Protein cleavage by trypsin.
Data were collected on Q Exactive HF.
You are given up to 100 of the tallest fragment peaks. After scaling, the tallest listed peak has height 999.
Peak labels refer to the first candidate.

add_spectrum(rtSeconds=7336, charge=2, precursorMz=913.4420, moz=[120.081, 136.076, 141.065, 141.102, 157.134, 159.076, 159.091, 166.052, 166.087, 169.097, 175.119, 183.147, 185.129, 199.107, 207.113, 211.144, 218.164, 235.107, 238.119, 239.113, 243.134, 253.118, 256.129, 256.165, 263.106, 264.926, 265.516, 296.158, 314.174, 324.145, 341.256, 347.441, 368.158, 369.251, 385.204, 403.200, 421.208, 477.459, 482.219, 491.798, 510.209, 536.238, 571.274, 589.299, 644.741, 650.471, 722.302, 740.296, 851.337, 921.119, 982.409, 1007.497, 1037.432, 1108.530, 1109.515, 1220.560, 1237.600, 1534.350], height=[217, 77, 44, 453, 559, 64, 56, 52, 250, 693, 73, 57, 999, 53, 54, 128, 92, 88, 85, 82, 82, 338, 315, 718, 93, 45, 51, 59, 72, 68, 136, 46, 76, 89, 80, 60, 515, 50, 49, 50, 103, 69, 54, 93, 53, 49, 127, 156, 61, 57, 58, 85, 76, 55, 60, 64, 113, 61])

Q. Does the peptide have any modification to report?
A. No modification to report.

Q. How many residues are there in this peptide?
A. Residue count: 17.

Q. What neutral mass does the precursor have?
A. 1824.869 Da, from (m/z − 1.00728) × 2.

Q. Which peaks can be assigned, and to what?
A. 166.087 [y1 +F], 253.118 [y2 +S], 421.208 [y4 +PA], 589.299 [y6 +PA], 185.129 [b2 +LA], 256.165 [b3 +A], 369.251 [b4 +I], 1007.497 [b9], 235.107 [y2-H2O], 403.200 [y4-H2O], 157.134 [a2], 341.256 [a4], 141.065 [int AS-H2O], 141.102 [int PA-CO], 159.076 [int AS], 169.097 [int PA], 238.119 [int PAS-H2O], 239.113 [int HT], 243.134 [int IE], 256.129 [int PAS], 314.174 [int AIE], 324.145 [int WH], 368.158 [int HTE], 510.209 [int GEWH], 120.081 [immonium F], 159.091 [immonium W]

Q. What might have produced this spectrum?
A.
- LAAIEGEWHTEPAPASF | 99%

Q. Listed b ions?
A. b2, b3, b4 and b9.

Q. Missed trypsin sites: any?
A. Zero missed sites.

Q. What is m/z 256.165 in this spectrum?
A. Ion b3 is the peak at m/z 256.165: the first 3 residues (LAA), charge 1+.